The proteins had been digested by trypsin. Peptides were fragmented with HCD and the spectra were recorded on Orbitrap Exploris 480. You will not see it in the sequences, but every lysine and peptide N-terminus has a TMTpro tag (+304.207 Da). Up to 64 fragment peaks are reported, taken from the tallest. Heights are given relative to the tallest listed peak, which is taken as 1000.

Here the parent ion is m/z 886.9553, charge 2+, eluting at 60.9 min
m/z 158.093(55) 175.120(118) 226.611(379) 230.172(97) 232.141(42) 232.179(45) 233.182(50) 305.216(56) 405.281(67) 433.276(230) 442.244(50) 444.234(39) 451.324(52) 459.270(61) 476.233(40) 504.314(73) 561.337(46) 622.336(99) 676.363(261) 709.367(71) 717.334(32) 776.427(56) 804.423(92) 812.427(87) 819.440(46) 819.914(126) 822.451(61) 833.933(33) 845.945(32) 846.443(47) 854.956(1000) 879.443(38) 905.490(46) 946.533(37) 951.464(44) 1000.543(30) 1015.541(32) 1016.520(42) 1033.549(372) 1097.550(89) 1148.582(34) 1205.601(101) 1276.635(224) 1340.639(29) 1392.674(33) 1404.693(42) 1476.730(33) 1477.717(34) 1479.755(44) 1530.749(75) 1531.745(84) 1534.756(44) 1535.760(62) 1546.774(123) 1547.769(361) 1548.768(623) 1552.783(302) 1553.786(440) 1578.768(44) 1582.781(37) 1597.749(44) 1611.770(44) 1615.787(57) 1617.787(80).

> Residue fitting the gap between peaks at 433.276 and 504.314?
The spacing comes out at 71.038. That corresponds to alanine (A), residue mass 71.037.

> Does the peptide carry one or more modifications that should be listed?
Yes. Modification entry: oxidation on M6.

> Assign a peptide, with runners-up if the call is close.
QAGDQM(+15.99)LSYNLGR
Probability correct: 0.99

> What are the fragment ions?
ion	m/z
y1-NH3	158.093
y1	175.120
y2	232.141
whole tag	305.216
a1	405.281
b1	433.276
y4-NH3	442.244
y4	459.270
b2	504.314
b3	561.337
y5	622.336
b4	676.363
y6	709.367
a5	776.427
b5	804.423
y7	822.451
precursor-CH4SO++	854.956
y8-CH4SO	905.490
b6	951.464
b7-CH4SO	1000.543
y9-CH4SO	1033.549
y9	1097.550
y10-CH4SO	1148.582
y11-CH4SO	1205.601
y12-CH4SO	1276.635
y12	1340.639

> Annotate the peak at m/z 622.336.
The ion y5 gives the peak at m/z 622.336; it corresponds to the last 5 residues (YNLGR), charge 1+.